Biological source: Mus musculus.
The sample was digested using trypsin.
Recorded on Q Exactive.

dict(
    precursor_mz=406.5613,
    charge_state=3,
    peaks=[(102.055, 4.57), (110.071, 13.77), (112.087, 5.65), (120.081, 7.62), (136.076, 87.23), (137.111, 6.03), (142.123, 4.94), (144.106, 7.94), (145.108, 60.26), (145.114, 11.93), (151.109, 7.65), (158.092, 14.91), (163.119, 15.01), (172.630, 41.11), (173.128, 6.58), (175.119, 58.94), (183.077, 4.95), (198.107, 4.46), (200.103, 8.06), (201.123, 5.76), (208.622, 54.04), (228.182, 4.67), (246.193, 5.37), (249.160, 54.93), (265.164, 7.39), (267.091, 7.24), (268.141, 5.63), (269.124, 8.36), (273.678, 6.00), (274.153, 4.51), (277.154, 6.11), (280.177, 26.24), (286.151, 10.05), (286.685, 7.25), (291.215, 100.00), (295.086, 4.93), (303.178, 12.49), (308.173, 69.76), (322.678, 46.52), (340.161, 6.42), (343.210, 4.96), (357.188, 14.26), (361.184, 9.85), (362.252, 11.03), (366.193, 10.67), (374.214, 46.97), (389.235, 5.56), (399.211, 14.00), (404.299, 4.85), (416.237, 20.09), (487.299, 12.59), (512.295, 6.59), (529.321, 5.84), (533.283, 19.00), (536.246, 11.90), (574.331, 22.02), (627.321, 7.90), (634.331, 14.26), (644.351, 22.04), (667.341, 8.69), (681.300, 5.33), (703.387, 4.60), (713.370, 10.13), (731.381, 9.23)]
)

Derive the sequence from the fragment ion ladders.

Since the precursor at m/z 406.5613 has charge 3+, its neutral mass is 1216.662 Da.

Reading the y ions from the C-terminus, with water plus a proton (19.018) as the start:
y1 175.119: +156.101 = R
y2 303.178: +128.059 = Q
y3 374.214: +71.036 = A
y4 487.299: +113.085 = L/I
y5 574.331: +87.032 = S
Delta (MH+ - last y): 643.34 = unidentified residues

Start at 1.007 (a proton) and follow the b series from the N-terminus:
b2 416.237: +415.230 = tentatively D + R, after taking off the terminal +144.10, order unknown
b3 529.321: +113.084 = L/I
b4 644.351: +115.030 = D
b5 731.381: +87.030 = S

Reading, N- to C-terminus: <415.230>LDSLAQR (unresolved stretches are given as masses). Leu and Ile weigh the same, so both are written L.

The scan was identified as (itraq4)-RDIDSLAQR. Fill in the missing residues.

(itraq4)-RD weighs 415.230, for the gap of 415.230.
The whole peptide comes to 1216.665 Da, against 1216.662 measured.

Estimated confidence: confident, 99%
Identified fragments: 175.119 -> y1, 303.178 -> y2, 374.214 -> y3, 487.299 -> y4, 574.331 -> y5, 151.109 -> b1++, 416.237 -> b2, 208.622 -> b2++, 529.321 -> b3, 265.164 -> b3++, 644.351 -> b4, 322.678 -> b4++, 731.381 -> b5, 366.193 -> b5++, 158.092 -> y1-NH3, 286.151 -> y2-NH3, 357.188 -> y3-NH3, 399.211 -> b2-NH3, 512.295 -> b3-NH3, 627.321 -> b4-NH3, 713.370 -> b5-H2O, 703.387 -> a5, 112.087 -> imm(R-NH3), 145.108 -> tag ion